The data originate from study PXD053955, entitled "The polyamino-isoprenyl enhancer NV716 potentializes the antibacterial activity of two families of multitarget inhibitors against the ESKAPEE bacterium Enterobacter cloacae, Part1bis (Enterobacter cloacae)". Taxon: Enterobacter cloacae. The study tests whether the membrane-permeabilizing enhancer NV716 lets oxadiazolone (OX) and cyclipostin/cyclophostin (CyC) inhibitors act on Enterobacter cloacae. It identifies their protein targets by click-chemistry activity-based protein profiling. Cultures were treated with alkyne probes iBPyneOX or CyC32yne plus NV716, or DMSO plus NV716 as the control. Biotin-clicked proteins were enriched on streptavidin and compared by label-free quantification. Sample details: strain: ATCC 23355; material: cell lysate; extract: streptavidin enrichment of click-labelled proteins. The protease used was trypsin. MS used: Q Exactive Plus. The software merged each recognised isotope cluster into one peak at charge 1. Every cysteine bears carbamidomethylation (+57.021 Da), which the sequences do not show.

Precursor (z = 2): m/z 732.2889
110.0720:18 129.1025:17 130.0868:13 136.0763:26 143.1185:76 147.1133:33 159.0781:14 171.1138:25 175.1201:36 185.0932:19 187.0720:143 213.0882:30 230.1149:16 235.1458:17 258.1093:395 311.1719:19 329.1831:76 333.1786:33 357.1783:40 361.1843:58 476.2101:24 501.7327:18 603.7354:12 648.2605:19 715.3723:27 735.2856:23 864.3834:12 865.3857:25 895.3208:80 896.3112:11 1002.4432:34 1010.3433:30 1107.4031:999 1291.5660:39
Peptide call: GEAVPDCSGDDGER
Conf.: 0.99
Modified residues: only the fixed ones; Formula: C55H86N18O27S; Share of listed intensity explained: 86%; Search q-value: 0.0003; Measured neutral mass: 1462.563 Da; Order taken from the database: G1-E2, G9-D10, G12-E13
Marked peaks:
* 143.1185 = int(AV-CO)
* 159.0781 = a2
* 171.1138 = int(AV)
* 175.1201 = y1
* 185.0932 = int(PD-CO)
* 187.0720 = b2
* 213.0882 = int(PD)
* 230.1149 = a3
* 258.1093 = b3
* 329.1831 = a4
* 357.1783 = b4
* 361.1843 = y3
* 476.2101 = y4
* 603.7354 = y11 2+
* 648.2605 = y6
* 735.2856 = y7
* 895.3208 = y8
* 1010.3433 = y9
* 1107.4031 = y10